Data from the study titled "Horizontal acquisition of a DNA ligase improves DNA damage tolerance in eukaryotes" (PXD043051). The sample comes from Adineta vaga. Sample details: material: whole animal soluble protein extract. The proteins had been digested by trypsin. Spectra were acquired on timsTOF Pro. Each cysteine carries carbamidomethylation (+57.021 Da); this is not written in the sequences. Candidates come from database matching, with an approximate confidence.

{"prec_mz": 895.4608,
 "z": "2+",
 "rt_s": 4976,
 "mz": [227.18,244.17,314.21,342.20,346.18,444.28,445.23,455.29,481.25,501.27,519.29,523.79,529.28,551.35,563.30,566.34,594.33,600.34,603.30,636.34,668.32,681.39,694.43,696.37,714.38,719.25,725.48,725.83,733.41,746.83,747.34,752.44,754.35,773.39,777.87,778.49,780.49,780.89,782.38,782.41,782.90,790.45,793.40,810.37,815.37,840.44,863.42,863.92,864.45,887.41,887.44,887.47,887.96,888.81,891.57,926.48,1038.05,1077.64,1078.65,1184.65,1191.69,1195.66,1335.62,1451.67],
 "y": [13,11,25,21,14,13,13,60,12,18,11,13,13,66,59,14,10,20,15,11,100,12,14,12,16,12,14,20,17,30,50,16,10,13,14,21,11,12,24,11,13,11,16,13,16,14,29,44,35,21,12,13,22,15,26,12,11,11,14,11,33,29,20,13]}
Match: LLIDPENMMAVSISEK
Probability correct: 90%
Modified residues: none
Mass error: +3.8 ppm
Explained intensity: 30%
Backbone bonds with an ion: 7 of 15
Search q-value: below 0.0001
Neutral mass: 1788.907 Da
Residues whose order the peaks leave open: P5-E6, N7-M8, A10-V11, S12-K16
Assigned peaks: y5 at 563.30; y7 at 733.41; y8 at 864.45; y12 at 1335.62; y12(2+) at 668.32; y13(2+) at 725.83; y14(2+) at 782.38; b2 at 227.18; b4 at 455.29; b6 at 681.39; b8 at 926.48; internal LID at 342.20